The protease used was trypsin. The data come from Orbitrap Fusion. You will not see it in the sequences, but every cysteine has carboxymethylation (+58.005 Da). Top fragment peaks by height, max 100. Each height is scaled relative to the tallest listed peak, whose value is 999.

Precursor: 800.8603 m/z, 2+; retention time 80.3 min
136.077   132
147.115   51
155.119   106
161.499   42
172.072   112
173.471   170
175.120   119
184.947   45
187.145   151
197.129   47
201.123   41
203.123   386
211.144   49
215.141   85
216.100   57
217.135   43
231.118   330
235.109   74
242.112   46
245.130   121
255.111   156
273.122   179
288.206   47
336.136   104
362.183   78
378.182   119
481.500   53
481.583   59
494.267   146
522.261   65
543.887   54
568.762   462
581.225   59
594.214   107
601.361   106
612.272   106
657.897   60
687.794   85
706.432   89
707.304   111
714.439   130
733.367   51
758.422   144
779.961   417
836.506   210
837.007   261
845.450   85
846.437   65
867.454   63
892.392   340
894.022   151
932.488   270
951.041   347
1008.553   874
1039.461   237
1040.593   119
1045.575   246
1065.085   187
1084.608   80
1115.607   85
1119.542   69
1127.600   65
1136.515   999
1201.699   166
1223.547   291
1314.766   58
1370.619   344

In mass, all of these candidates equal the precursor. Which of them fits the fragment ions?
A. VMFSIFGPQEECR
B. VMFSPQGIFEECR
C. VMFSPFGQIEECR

C - VMFSPFGQIEECR. b and y ions matched: 10 for A, 11 for B and 13 for C.

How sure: very high
Fragment matches: 175.120 y_1 | 203.123 a_2 | 231.118 b_2 | 336.136 y_2 | 378.182 b_3 | 568.762 y_9++ | 594.214 y_4 | 612.272 y_10++ | 707.304 y_5 | 892.392 y_7 | 1039.461 y_8 | 1119.542 b_10-NH3 | 1136.515 y_9 | 1223.547 y_10 | 1370.619 y_11